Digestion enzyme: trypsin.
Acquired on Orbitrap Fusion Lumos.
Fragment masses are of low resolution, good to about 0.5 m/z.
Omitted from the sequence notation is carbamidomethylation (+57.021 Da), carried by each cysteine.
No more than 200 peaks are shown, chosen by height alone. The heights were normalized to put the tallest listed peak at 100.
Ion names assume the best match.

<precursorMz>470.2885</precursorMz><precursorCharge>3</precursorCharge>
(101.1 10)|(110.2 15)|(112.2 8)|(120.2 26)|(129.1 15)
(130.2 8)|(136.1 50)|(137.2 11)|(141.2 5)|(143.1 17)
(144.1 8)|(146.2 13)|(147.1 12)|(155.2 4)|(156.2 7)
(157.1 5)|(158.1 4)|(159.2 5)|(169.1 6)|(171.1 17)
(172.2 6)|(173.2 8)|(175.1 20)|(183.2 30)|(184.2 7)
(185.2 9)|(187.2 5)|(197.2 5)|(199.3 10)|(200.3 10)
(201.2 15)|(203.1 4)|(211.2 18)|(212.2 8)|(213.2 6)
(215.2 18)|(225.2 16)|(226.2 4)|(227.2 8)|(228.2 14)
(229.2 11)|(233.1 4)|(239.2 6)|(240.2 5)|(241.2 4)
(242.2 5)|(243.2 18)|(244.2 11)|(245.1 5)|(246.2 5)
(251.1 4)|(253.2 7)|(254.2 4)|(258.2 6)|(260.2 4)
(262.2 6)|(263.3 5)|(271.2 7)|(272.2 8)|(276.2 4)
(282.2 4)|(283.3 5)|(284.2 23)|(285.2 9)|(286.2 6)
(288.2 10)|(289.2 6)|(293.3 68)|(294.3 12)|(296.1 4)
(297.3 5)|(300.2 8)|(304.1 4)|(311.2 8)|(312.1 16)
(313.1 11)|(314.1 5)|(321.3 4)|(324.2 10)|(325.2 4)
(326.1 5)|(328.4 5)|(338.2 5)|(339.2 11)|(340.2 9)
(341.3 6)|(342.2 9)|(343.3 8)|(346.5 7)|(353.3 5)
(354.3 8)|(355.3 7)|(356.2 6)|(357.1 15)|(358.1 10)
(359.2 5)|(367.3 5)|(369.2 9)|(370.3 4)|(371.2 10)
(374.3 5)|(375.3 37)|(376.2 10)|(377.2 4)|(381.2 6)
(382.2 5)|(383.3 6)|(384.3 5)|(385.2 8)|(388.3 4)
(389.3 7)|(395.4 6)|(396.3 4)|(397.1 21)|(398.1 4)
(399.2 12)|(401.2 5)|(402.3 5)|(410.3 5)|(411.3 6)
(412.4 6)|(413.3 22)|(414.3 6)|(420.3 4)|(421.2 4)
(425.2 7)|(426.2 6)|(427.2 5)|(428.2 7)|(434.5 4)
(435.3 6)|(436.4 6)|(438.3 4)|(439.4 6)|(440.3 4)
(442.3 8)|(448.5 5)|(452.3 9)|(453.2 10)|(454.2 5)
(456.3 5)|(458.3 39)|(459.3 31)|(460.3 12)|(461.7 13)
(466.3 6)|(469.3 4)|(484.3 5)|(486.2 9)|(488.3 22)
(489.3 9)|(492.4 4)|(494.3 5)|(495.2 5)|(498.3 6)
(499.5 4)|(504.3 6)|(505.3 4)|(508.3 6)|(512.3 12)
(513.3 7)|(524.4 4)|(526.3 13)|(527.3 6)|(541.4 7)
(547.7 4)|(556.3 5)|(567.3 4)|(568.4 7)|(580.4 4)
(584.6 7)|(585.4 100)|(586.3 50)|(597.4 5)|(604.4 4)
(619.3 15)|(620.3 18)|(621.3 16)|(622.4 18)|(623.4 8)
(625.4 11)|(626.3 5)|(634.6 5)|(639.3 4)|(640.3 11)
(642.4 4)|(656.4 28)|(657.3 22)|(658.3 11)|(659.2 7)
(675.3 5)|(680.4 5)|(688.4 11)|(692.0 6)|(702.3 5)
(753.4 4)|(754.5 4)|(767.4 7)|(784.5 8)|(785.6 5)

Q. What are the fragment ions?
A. [(143.1, "a2"), (171.1, "b2"), (175.1, "y1"), (284.2, "b3"), (293.3, "y5^2+"), (375.3, "y3"), (376.2, "y3 M+1"), (488.3, "y4"), (489.3, "y4 M+1"), (526.3, "b5"), (585.4, "y5"), (586.3, "y5 M+1"), (625.4, "b6"), (626.3, "b6 M+1"), (656.4, "y6"), (753.4, "b7"), (784.5, "y7")]

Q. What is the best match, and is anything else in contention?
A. LGLIEVQAPILSR, very strong

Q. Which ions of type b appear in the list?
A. b2, b3, b5, b6 and b7.

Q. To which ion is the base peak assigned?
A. m/z 585.4 is identified as y5, representing the last 5 residues (PILSR), charge 1+.